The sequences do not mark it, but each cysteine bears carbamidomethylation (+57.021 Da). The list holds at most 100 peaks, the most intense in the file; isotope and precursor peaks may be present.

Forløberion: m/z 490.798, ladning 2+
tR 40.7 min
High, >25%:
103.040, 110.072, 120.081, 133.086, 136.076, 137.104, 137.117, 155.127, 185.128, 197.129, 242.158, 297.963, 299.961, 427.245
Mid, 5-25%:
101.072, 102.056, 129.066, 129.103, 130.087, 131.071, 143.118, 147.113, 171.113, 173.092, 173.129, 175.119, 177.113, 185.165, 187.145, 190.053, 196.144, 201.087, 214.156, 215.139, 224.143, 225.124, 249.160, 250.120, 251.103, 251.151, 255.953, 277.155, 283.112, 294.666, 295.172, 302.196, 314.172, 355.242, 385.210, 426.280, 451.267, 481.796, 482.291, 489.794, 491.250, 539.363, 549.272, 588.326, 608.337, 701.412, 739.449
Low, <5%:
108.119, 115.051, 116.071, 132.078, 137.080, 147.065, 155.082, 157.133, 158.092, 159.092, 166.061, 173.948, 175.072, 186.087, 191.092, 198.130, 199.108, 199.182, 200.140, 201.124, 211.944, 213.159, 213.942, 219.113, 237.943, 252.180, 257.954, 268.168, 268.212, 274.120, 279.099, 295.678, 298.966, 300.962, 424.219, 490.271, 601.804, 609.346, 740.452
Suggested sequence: QLAELAISK[+8.0142] (prob. 90%)
Modified residues: a heavy SILAC label on K9; Molecular formula: C37[13C]6H77N9[15N]2O14; Calculated monoisotopic mass: 979.5793 Da; Cleavages seen: 6 of 8; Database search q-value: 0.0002; Source protein: Coatomer subunit beta' (COPB2, P35606); Measured neutral mass: 979.581 Da; Order taken from the database: Q1-L2, A3-E4
Assigned peaks: a(1) at 101.072, immonium E at 102.056, y(1)-H2O at 137.117, y(1) at 155.127, a(2) at 214.156, b(2)-H2O at 224.143, b(2)-NH3 at 225.124, y(2) at 242.158, b(3)-H2O at 295.172, y(3) at 355.242, b(4)-H2O at 424.219, y(4) at 426.280, prec-H2O++ at 481.796, prec-NH3++ at 482.291, y(5) at 539.363, b(6)-H2O at 608.337, y(7) at 739.449, y(7) isotope at 740.452

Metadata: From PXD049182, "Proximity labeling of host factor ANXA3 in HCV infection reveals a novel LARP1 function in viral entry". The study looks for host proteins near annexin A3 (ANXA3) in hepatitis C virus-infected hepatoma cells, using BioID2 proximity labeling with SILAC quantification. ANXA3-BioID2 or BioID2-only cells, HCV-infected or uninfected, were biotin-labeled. Conditions of this sample: organism: Homo sapiens; hepatitis C virus; strain: Huh7.5; material: cell lysate streptavidin pull-down; extract: biotinylated proteins, streptavidin enrichment, in-gel trypsin digest. Cleavage enzyme: trypsin. Recorded with HCD fragmentation (instrument: Q Exactive).